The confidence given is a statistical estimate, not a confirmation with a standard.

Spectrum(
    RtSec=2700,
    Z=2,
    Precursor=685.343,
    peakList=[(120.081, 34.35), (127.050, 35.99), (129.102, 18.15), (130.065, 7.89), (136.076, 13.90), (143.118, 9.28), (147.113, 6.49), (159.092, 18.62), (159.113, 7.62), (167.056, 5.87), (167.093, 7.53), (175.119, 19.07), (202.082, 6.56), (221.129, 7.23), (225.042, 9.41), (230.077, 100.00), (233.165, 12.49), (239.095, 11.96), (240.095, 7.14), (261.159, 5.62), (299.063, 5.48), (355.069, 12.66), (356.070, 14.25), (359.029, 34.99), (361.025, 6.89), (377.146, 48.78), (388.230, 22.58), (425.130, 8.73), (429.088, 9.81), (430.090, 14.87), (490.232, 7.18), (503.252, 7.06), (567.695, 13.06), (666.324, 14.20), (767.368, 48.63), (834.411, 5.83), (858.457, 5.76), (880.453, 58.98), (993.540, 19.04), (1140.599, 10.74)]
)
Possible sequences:
1) [Carbamidomethyl]-GDFIITYDVNR - 0.50
2) GD[Carbamidomethyl]FIITYDVNR - 0.20
3) anything else - 0.30
The site of the modification is ambiguous.
Fragment ions, taking the likeliest candidate:
120.081: immonium F
136.076: immonium Y
175.119: y1
202.082: a2
230.077: b2
233.165: FI-CO internal
261.159: FI internal
377.146: b3
388.230: y3
490.232: b4
503.252: y4
666.324: y5
767.368: y6
880.453: y7
993.540: y8
1140.599: y9

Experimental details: For digestion, trypsin was used. Instrument used: Q Exactive HF. Fragmentation used: HCD.